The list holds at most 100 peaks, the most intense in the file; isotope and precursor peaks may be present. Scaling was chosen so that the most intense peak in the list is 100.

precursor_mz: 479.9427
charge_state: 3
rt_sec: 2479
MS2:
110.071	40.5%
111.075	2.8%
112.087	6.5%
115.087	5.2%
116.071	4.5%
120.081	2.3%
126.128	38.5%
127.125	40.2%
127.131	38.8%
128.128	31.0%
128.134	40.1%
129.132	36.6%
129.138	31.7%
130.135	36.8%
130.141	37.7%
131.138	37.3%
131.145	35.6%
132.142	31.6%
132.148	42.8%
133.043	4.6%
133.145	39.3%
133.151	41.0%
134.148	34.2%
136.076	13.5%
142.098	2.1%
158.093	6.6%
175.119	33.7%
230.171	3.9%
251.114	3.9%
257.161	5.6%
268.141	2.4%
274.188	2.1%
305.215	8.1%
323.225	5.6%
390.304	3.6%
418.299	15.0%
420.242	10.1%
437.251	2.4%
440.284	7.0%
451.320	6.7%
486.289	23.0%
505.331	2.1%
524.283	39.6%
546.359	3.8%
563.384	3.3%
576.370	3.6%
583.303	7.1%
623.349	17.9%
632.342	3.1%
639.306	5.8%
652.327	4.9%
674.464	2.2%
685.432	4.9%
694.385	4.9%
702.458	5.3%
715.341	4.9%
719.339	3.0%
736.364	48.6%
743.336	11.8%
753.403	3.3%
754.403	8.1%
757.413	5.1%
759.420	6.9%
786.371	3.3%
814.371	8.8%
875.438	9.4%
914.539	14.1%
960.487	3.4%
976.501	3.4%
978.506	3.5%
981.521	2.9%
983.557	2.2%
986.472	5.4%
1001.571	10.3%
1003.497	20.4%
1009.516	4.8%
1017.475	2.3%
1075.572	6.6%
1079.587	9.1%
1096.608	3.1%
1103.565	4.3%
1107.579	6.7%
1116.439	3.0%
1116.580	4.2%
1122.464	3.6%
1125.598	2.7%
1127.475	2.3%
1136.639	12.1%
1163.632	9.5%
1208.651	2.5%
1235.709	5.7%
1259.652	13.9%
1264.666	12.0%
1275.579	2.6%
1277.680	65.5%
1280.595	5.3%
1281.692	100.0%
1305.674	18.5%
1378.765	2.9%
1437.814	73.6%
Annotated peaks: 175.119: y1; 274.188: y2; 437.251: y3; 524.283: y4; 639.306: y5; 736.364: y6; 418.299: b1; 546.359: b2; 702.458: b3; 914.539: b5; 1001.571: b6; 158.093: y1-NH3; 257.161: y2-NH3; 719.339: y6-NH3; 875.438: y7-NH3; 1003.497: y8-NH3; 685.432: b3-NH3; 983.557: b6-H2O; 623.349: b8-H2O^2; 390.304: a1; 674.464: a3; 1437.814: prec; 112.087: imm(R-NH3); 136.076: imm(Y); 305.215: whole tag; 126.128: reporter; 127.125: reporter; 127.131: reporter; 128.128: reporter; 128.134: reporter; 129.132: reporter; 129.138: reporter; 130.135: reporter; 130.141: reporter; 131.138: reporter; 131.145: reporter; 132.142: reporter; 132.148: reporter; 133.145: reporter; 133.151: reporter; 134.148: reporter
Candidate sequences: {"[+304.2071]-LQRPDSYVR": 0.99}
Modified residues: a TMTpro tag on the N-terminus
Precursor mass error: +0.2 ppm
Explained intensity: 64%
Bond coverage: 8 of 8
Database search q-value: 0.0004
Species: Rattus norvegicus
Observed mass: 1436.806 Da
Order not fixed by the main ion series: none

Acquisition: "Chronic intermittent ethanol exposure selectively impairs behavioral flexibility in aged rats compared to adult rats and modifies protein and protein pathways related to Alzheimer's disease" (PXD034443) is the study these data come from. Taxonomy: Rattus norvegicus. Digestion of the proteins employed trypsin. MS used: Q Exactive HF.